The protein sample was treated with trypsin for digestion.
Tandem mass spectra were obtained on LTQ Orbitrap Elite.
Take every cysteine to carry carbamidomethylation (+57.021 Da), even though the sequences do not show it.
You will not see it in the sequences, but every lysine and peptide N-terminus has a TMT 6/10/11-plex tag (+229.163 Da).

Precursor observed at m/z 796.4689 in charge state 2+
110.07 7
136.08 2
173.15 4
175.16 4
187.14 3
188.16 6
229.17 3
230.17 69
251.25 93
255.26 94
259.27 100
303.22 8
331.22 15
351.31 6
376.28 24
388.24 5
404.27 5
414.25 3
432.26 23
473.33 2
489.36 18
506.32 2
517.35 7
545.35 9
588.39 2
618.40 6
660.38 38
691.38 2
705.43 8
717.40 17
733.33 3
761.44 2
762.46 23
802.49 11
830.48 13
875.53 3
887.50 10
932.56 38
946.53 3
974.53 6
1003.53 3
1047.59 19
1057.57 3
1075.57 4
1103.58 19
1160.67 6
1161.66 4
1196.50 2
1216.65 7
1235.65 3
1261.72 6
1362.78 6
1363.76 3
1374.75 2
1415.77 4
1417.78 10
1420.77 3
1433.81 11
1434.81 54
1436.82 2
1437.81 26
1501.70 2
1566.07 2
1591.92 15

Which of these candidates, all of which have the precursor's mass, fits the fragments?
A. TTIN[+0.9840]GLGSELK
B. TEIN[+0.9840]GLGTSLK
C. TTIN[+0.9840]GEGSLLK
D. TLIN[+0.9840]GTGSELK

Selected: A, TTIN[+0.9840]GLGSELK. Matches (b and y ions) = 20 for A, 6 for B, 14 for C and 12 for D.

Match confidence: confident, 99%
Peaks accounted for: 230.17: intact tag; 303.22: a1; 331.22: b1; 376.28: y1; 404.27: a2; 414.25: b2-H2O; 432.26: b2; 489.36: y2; 517.35: a3; 545.35: b3; 618.40: y3; 660.38: b4; 705.43: y4; 717.40: b5; 762.46: y5; 802.49: a6; 830.48: b6; 875.53: y6; 887.50: b7; 932.56: y7; 946.53: a8; 974.53: b8; 1047.59: y8; 1103.58: b9; 1160.67: y9; 1216.65: b10; 1261.72: y10; 1591.92: precursor